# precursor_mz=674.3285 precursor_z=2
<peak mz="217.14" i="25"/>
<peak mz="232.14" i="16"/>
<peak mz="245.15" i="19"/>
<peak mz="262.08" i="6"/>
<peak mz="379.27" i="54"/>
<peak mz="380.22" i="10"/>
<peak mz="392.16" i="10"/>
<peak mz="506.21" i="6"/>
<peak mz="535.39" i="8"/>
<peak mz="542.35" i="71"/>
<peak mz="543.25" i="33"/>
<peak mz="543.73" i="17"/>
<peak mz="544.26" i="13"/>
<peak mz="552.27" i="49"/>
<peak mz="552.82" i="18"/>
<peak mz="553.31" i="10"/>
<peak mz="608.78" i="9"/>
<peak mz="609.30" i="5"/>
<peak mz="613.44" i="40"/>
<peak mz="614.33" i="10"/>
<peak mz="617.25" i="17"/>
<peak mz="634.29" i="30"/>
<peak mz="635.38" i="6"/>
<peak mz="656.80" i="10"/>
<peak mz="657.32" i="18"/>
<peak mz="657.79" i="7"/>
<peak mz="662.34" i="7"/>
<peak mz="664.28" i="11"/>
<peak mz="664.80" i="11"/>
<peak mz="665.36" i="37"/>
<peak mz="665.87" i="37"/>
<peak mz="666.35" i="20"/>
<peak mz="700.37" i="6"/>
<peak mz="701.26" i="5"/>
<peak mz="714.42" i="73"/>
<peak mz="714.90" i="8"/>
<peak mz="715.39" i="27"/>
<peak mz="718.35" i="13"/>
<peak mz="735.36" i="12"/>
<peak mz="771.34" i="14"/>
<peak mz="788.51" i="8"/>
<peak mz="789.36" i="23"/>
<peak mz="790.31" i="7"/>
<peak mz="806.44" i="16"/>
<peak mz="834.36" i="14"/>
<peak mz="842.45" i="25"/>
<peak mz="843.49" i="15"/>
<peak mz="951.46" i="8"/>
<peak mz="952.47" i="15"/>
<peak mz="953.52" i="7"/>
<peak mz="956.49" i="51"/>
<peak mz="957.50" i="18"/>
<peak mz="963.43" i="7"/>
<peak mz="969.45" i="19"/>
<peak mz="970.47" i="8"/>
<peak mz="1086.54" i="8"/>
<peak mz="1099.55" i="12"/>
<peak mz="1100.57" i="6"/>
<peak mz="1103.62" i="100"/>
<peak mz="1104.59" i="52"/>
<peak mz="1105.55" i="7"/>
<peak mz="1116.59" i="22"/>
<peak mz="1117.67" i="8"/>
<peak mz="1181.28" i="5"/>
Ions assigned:
y2 232.14
y3 379.27
y4 542.35
y5 613.44
y6 714.42
y7 842.45
y8 956.49
y9 1103.62
y9++ 552.27
y10++ 608.78
b2 245.15
b3 392.16
b4 506.21
b5 634.29
b6 735.36
b7 806.44
b8 969.45
b9 1116.59
y9-NH3 1086.54
b5-NH3 617.25
b6-NH3 718.35
b7-H2O 788.51
b7-NH3 789.36
b8-H2O 951.46
b8-NH3 952.47
b9-NH3 1099.55
a2 217.14
precursor-H2O++ 665.36
y3 13C 380.22
y4 13C 543.25
y5 13C 614.33
b5 13C 635.38
b7-NH3 13C 790.31
y7 13C 843.49
b8-NH3 13C 953.52
y8 13C 957.50
b8 13C 970.47
b9-NH3 13C 1100.57
y9 13C 1104.59
b9 13C 1117.67
Call: MIFNQTAYFGR
Match confidence: 99%
Not ruled out: none in contention
Modifications: none; Molecular formula: C62H90N16O16S; Precursor error: -1.3 ppm; Organism: Bifidobacterium longum; Observed mass: 1346.642 Da

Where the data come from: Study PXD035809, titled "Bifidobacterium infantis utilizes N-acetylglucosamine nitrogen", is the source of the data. The study's record names Bifidobacterium longum subsp. infantis and Bifidobacterium longum subsp. infantis ATCC 15697 = JCM 1222 = DSM 20088. The study tests whether Bifidobacterium longum subsp. infantis can use the nitrogen in N-acetylglucosamine (NAG), an amino sugar residue of human milk oligosaccharides, as a nitrogen source. The type strain was grown in modified MRS with complex nitrogen, L-cysteine only, or L-cysteine plus NAG, in triplicate. Some cultures carried 15N-labeled NAG or 15N-labeled L-cysteine so that incorporation into the proteome could be tracked and compared. Mid-exponential cell pellets, PBS-washed, lysed in SDS and sonicated; S-Trap reduction, alkylation and trypsin digestion; ZipTip C18 cleanup; Easy-nLC 1000 nanoLC on Orbitrap Fusion, label-free, PEAKS search with 15N as a variable modification. Sample details: strain: ATCC 15697 (UMA 272); material: cells; medium: modified MRS with L-cysteine 0.03% only; time: mid-exponential phase. Digestion of the proteins employed trypsin. Measured on Orbitrap Fusion. Fragment masses are of low resolution, good to about 0.5 m/z.